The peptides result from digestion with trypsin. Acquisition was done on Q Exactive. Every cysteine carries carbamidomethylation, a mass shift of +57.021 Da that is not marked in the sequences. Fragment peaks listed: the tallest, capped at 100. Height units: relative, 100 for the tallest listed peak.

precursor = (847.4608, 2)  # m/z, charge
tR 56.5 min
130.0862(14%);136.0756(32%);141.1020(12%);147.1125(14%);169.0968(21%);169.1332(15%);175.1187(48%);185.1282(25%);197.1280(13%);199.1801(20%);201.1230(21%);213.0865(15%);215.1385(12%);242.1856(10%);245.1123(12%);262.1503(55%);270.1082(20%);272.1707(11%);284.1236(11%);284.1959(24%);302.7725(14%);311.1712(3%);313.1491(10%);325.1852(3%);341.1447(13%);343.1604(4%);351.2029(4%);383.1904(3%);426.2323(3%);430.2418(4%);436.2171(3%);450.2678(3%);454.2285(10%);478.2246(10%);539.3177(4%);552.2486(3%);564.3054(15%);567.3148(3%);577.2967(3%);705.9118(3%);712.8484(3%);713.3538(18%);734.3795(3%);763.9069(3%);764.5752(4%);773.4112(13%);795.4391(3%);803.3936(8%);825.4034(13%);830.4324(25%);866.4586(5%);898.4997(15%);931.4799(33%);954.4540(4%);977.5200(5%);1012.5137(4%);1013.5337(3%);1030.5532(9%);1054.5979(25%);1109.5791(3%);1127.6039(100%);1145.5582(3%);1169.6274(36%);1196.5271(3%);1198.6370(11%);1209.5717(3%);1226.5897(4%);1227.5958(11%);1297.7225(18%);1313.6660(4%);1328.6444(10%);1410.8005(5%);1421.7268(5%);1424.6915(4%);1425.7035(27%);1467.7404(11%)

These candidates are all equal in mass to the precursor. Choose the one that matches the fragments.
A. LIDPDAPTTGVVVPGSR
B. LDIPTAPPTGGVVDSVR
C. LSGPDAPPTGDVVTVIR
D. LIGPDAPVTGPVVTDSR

D
For the b and y ions, the match counts are 4 for A, 1 for B, 2 for C and 16 for D.

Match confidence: very strong
Peak assignments: 175.1187 (y1); 262.1503 (y2); 478.2246 (y4); 577.2967 (y5); 773.4112 (y7); 830.4324 (y8); 931.4799 (y9); 1030.5532 (y10); 1127.6039 (y11); 564.3054 (y11++); 1198.6370 (y12); 1313.6660 (y13); 1467.7404 (y15); 734.3795 (y15++); 284.1959 (b3); 567.3148 (b6); 1013.5337 (y10-NH3); 1109.5791 (y11-H2O); 199.1801 (a2); 539.3177 (a6); 141.1020 (int. AP-CO); 169.0968 (int. AP); 169.1332 (int. PV-CO); 197.1280 (int. PV); 201.1230 (int. VT); 213.0865 (int. PD); 270.1082 (int. GPD); 284.1236 (int. PDA); 341.1447 (int. GPDA); 383.1904 (int. IGPD)
Further peaks fit a co-eluting peptide: IAVLKDGVLQQVGTPR, 2+, precursor 847.50. Ions: 185.1282 (b2); 272.1707 (y2); 430.2418 (y4); 1054.5979 (y10); 1169.6274 (y11); 1297.7225 (y12); 1410.8005 (y13)